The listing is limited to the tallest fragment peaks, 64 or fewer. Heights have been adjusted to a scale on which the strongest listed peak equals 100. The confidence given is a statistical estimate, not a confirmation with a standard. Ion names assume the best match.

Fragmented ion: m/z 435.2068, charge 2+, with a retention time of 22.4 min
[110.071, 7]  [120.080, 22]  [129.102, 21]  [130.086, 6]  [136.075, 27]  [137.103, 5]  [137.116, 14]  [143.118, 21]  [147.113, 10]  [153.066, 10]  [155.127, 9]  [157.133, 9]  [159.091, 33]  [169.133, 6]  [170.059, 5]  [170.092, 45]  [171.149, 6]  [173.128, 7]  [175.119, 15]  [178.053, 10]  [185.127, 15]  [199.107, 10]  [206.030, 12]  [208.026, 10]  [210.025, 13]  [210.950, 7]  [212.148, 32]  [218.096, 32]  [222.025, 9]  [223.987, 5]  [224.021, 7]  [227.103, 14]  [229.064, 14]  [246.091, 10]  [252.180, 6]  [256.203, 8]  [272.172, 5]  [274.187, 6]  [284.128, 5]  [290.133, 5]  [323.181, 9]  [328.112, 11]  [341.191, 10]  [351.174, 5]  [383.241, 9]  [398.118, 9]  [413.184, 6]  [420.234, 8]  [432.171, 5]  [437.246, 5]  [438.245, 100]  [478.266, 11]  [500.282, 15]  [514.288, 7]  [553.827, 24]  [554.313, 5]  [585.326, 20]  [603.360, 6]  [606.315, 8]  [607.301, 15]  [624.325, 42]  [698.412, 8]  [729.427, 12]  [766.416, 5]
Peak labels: 438.245 [y_4], 624.325 [y_5], 159.091 [immonium W], 218.096 [a_2], 212.148 [y_2], 607.301 [y_5-NH3], 229.064 [b_2-NH3], 137.116 [y_1-H2O], 246.091 [b_2], 341.191 [y_3], 323.181 [y_3-H2O], 155.127 [y_1], 420.234 [y_4-H2O], 606.315 [y_5-H2O], 413.184 [WPE internal], 432.171 [b_3]
Ranked matches:
#1 NMWPEGK[+8.0142] (confidence 99%)
Mods: a heavy SILAC label on K7; Elemental formula: C32[13C]6H56N8[15N]2O11S; Monoisotopic mass: 868.3993 Da; Matched intensity: 40%; From protein: Unconventional myosin-Id (MYO1D, O94832); Stretches of unproven order: N1-M2

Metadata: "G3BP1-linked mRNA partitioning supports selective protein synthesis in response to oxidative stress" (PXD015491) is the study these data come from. Derived from Homo sapiens. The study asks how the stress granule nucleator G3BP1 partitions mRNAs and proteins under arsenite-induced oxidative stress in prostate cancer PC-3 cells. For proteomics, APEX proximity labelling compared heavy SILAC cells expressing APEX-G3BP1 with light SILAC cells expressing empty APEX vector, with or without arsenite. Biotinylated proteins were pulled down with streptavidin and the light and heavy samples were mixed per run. SILAC (13C6-Arg, D4-Lys); APEX-G3BP1 or empty-vector APEX biotin-tyramide/H2O2 proximity labelling; streptavidin bead pull-down; light and heavy pull-downs mixed; Orbitrap Fusion Lumos LC-MS/MS. Conditions of this sample: strain: PC-3; material: cells; extract: streptavidin pull-down of APEX-biotinylated proteins; silac mix: light empty-vector APEX control and heavy APEX-G3BP1. Digestion protease: trypsin. Instrument: Orbitrap Fusion Lumos (fragmentation by HCD).